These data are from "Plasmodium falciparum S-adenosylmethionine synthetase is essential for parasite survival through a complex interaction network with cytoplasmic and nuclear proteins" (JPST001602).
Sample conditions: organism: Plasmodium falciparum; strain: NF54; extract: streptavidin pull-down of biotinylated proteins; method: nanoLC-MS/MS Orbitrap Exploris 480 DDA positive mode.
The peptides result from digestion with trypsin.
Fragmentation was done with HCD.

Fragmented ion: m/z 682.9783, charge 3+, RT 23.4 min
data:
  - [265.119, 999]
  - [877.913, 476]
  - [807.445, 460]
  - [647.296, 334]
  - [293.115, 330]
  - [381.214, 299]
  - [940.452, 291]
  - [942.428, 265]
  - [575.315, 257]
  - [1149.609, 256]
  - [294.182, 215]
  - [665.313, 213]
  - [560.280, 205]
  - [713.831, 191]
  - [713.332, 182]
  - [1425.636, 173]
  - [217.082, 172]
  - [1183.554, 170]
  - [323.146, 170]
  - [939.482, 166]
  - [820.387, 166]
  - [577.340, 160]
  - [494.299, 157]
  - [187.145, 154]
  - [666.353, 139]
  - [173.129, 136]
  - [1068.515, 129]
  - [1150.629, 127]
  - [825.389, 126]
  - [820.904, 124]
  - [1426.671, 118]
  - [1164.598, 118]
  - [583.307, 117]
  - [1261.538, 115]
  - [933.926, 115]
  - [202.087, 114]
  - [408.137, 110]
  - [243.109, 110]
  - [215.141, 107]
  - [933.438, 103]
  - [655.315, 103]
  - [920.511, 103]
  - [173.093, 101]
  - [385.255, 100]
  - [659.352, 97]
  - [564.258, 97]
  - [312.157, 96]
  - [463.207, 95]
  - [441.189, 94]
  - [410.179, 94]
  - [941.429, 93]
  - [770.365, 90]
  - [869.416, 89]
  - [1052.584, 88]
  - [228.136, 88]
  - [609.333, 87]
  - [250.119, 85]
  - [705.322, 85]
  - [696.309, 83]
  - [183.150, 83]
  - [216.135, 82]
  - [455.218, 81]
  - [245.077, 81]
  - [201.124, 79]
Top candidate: YEDTINQDKDTDDISFK (0.99)
Mods: none
Calculated monoisotopic mass: 2045.9066 Da
Mass error: +3.2 ppm
Residues whose order the peaks leave open: T4-I5, N6-Q7, K9-D10, T11-D12, F16-K17
Annotation:
294.182: y2
381.214: y3
494.299: y4
609.333: y5
825.389: y7
1068.515: y9
1183.554: y10
1425.636: y12
713.332: y12 2+
820.387: y14 2+
877.913: y15 2+
942.428: y16 2+
293.115: b2
408.137: b3
647.296: y11-H2O 2+
933.438: y16-H2O 2+
933.926: y16-NH3 2+
265.119: a2
173.129: int(IS-CO)
187.145: int(TI-CO)
201.124: int(IS)
215.141: int(TI)
217.082: int(DT)
228.136: int(IN)
243.109: int(NQ)
245.077: int(ED)
713.831: y12 2+ 13C